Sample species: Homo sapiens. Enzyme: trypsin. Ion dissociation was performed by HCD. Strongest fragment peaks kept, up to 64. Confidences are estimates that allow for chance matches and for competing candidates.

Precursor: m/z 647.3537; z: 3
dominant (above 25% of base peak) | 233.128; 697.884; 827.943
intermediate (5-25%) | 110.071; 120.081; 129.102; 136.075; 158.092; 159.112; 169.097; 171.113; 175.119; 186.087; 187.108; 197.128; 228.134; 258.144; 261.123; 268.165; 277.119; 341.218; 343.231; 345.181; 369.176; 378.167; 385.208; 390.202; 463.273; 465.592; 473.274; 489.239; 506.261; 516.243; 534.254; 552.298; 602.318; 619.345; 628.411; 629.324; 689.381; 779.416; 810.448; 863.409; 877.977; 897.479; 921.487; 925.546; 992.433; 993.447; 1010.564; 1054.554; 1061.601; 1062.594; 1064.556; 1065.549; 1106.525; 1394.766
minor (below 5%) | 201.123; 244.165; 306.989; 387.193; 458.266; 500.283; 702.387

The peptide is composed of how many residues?
The peptide has 18 residues.

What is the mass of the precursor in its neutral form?
1939.039 Da, the result of (m/z minus 1.00728) times 3.

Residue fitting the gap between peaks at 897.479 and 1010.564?
They sit 113.085 apart, and that matches leucine or isoleucine (L/I) (residue mass 113.084).

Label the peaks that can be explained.
244.165 -> y2, 341.218 -> y3, 171.113 -> y3++, 810.448 -> y7, 897.479 -> y8, 1010.564 -> y9, 1394.766 -> y13, 697.884 -> y13++, 779.416 -> y14++, 827.943 -> y15++, 552.298 -> y15+++, 187.108 -> b2, 129.102 -> y1-H2O, 169.097 -> b2-H2O, 268.165 -> b3-H2O, 159.112 -> a2, 197.128 -> int. VP, 201.123 -> int. SL, 233.128 -> int. PY-CO, 261.123 -> int. PY, 385.208 -> int. PSSL, 136.075 -> imm(Y)

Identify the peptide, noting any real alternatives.
1. VSVPYPSSLLSPSREPPK	99%